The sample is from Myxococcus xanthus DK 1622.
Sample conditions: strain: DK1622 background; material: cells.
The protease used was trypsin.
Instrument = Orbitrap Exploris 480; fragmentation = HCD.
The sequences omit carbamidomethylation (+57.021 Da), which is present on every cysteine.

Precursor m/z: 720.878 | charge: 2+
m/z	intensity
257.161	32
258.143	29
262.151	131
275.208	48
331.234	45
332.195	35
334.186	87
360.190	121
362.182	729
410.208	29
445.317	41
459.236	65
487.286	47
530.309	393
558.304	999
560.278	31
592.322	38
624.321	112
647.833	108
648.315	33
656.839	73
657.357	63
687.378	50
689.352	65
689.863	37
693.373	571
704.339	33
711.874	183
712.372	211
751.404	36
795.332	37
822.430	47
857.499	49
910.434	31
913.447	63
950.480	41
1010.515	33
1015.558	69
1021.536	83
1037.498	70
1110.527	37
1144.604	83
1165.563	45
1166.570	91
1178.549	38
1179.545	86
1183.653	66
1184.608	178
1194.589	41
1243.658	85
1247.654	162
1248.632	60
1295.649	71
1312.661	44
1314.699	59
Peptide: KQYAQAEQYLAK
Match confidence: 99%
Molecular formula: C65H101N17O20 | Matched intensity: 22% | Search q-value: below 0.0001 | Organism: Myxococcus xanthus | Observed mass: 1439.741 Da | Residues the ladder does not order: Q8-Y9, L10-A11
Fragment assignments:
* 257.161 = b2
* 331.234 = y3
* 410.208 = b7++
* 647.833 = b11++
* 648.315 = y11-NH3++
* 656.839 = y11++
* 711.874 = p-H2O++
* 712.372 = p-NH3++
* 751.404 = y6
* 822.430 = y7
* 950.480 = y8
* 1021.536 = y9
* 1110.527 = b9
* 1166.570 = y10-H2O
* 1184.608 = y10
* 1295.649 = y11-NH3
* 1312.661 = y11